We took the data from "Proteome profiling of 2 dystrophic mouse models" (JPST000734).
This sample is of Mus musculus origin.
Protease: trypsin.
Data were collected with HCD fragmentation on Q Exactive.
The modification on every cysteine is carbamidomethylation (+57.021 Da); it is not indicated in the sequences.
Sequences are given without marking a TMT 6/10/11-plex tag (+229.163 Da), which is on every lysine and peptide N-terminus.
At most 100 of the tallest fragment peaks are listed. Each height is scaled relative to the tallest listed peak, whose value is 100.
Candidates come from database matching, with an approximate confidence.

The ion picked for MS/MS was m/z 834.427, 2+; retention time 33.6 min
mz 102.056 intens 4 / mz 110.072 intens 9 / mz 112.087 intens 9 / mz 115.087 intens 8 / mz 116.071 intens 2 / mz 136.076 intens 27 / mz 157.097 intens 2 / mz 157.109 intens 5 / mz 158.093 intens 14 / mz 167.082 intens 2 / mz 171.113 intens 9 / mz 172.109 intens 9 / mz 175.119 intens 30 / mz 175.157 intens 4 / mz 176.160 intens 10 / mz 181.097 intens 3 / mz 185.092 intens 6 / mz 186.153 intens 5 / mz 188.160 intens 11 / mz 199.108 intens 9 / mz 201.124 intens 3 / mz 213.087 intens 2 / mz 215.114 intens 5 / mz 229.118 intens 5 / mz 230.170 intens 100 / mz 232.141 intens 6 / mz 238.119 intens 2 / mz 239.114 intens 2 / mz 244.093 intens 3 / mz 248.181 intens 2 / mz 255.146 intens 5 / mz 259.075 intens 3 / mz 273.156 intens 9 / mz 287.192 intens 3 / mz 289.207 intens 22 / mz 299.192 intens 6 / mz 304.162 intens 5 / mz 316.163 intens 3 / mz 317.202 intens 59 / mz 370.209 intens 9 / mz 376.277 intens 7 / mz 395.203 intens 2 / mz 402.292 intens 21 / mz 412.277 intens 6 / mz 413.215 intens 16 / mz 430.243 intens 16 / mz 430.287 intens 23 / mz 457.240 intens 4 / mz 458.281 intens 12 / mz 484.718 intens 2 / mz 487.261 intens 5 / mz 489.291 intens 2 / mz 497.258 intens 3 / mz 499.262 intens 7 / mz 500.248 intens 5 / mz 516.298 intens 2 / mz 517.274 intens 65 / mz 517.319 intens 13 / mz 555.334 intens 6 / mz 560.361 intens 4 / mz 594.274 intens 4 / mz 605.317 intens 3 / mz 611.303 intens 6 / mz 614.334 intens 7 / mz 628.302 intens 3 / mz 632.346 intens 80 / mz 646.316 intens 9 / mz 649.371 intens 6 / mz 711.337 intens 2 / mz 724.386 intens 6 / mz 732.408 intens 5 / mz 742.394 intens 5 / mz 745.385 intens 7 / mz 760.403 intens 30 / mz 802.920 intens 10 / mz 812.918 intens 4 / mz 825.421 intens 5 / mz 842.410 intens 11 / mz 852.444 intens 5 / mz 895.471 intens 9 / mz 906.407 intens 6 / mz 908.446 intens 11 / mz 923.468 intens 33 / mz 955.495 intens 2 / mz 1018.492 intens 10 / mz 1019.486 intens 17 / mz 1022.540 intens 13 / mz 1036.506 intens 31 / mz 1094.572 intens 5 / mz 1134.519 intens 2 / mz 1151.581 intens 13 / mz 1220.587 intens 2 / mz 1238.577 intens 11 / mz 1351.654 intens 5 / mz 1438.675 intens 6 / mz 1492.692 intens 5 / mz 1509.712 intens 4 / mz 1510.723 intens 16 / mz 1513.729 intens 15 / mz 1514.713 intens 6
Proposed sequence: SISDQYVESPTGR
Estimated probability: 0.99
Modified residues: only the fixed ones; Monoisotopic mass: 1666.8365 Da; Intensity explained: 74%; Protein's organism: Mus musculus; Order not fixed by the main ion series: P10-T11
Marked peaks: intact tag (230.170) | b4 (632.346) | y5 (517.274) | b1 (317.202) | b6 (923.468) | y9 (1036.506) | y1 (175.119) | b5 (760.403) | imm. Y (136.076) | b2 (430.287) | a1 (289.207) | a2 (402.292) | y9-NH3 (1019.486) | y4 (430.243) | y4-NH3 (413.215) | y1-NH3 (158.093) | b3 (517.319) | b8 (1151.581) | b7 (1022.540) | y8 (908.446) | y11 (1238.577) | y9-H2O (1018.492) | imm. R-NH3 (112.087) | int(PT-CO) (171.113) | a6 (895.471) | int(PT) (199.108) | y6 (646.316) | y7 (745.385) | y5-H2O (499.262) | b4-H2O (614.334) | int(SP) (185.092) | b2-H2O (412.277) | y2 (232.141) | y12 (1351.654) | a5 (732.408) | y5-NH3 (500.248) | y2-NH3 (215.114) | int(VE) (229.118) | b5-H2O (742.394) | precursor-H2O++ (825.421) | y1-H2O (157.109) | imm. E (102.056) | int(IS) (201.124) | int(DQ) (244.093) | y6-H2O (628.302) | int(PT-H2O) (181.097) | y3-NH3 (316.163) | int(SP-CO) (157.097) | int(SP-H2O) (167.082)